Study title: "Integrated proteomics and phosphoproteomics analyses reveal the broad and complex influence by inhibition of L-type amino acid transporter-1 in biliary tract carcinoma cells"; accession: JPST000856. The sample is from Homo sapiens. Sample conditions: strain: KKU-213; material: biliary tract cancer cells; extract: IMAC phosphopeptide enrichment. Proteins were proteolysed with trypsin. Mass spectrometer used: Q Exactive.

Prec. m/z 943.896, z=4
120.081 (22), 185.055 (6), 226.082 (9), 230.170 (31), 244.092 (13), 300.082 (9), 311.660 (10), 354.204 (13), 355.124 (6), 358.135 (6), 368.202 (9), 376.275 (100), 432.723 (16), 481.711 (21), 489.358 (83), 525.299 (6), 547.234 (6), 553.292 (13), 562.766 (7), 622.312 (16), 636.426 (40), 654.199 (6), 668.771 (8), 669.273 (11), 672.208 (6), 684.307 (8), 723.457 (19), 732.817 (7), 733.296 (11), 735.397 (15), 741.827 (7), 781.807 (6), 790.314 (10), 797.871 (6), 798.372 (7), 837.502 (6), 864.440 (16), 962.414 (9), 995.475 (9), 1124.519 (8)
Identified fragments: y1 +K(+229.16) 376.275 | y2 +L 489.358 | y3 +F 636.426 | y4 +S 723.457 | y5 +N 837.502 | b3 +(+229.16)-EGH 553.292 | b6 +S(+79.97)LE 962.414 | b6^2+ 481.711 | b4-H3PO4 622.312 | b4-H3PO4^2+ 311.660 | b5-H3PO4 735.397 | b5-H3PO4^2+ 368.202 | b6-H3PO4 864.440 | b6-H3PO4^2+ 432.723 | a3 525.299 | internal EN-H2O 226.082 | internal EN 244.092 | internal NEN 358.135 | imm. F 120.081 | whole tag 230.170
Candidate sequences:
* (+229.16)-EGHS(+79.97)LEM(+15.99)ENENLVEN(+0.98)GADS(+79.97)DEDDNSFLK(+229.16): about even, 45%
* (+229.16)-EGHS(+79.97)LEM(+15.99)ENENLVENGADS(+79.97)DEDDNSFLK(+229.16) with an M+1 precursor: less likely, 30%
* (+229.16)-EGHS(+79.97)LEM(+15.99)ENEN(+0.98)LVENGADS(+79.97)DEDDNSFLK(+229.16): less likely, 10%
* (+229.16)-EGHS(+79.97)LEM(+15.99)EN(+0.98)ENLVENGADS(+79.97)DEDDNSFLK(+229.16): less likely, 10%
The 1 Da shift has two readings: isotope or deamidation.
Source protein: LIM domain and actin-binding protein 1 (LIMA1, Q9UHB6)
Species: Homo sapiens
Observed mass: 3771.555 Da